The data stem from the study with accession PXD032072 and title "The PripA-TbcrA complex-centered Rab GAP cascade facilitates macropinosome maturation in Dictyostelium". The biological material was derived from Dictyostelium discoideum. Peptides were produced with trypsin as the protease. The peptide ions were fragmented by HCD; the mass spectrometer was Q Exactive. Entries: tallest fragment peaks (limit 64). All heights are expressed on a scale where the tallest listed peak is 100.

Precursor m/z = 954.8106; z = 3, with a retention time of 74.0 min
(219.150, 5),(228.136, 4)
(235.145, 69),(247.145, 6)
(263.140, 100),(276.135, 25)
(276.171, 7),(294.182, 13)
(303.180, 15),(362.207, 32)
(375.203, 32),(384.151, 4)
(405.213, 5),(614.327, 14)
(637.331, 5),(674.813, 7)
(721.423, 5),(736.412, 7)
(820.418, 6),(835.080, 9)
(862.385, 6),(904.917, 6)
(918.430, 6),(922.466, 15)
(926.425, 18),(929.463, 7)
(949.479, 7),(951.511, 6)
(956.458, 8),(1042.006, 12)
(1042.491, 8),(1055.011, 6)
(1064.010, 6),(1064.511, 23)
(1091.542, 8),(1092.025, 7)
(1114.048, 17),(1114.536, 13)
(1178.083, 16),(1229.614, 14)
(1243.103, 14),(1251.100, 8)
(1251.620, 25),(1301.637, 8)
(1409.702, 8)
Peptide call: VYVFQVFKPSDLTYWTEGLKEFK + a calcium ion in place of two protons (+37.947 Da) (site open)
Match confidence: 40%
Lower-ranked matches: another sequence or form 60%
Precursor neutral mass: 2861.410 Da
Assignments: 219.150 internal VF-CO | 228.136 internal QV | 235.145 a2 | 247.145 internal VF | 263.140 b2 | 276.135 internal FQ | 276.171 y2-H2O | 294.182 y2 | 362.207 b3 | 375.203 internal VFQ | 405.213 y3-H2O | 637.331 b5 | 674.813 b11++ | 721.423 y6 | 736.412 b6 | 926.425 y15++ | 951.511 y8 | 956.458 b15++ | 1055.011 y17-H2O++ | 1064.010 y17++ | 1251.100 y20++